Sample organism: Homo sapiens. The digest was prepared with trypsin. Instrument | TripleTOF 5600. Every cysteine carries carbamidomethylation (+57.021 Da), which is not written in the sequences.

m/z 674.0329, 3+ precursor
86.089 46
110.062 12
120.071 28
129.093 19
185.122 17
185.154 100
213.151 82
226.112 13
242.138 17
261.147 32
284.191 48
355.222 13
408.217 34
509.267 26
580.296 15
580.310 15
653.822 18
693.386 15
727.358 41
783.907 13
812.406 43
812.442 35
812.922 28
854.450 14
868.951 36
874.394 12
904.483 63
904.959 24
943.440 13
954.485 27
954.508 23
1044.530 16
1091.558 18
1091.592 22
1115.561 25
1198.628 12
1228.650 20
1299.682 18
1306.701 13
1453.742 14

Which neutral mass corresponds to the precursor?
2019.077 Da, from (m/z − 1.00728) × 3.

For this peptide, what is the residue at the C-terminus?
K (lysine).

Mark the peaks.
904.483 = y16++ | 284.191 = b3 | 812.406 = y14++ | 727.358 = y12++ | 868.951 = y15++ | 408.217 = y3 | 509.267 = y4 | 954.508 = y8 | 1091.558 = y9 | 653.822 = y11++ | 693.386 = y6 | 580.310 = y5 | 1453.742 = y12 | 783.907 = y13++

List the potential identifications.
LVALGLFSQHFNLATFNK, very strong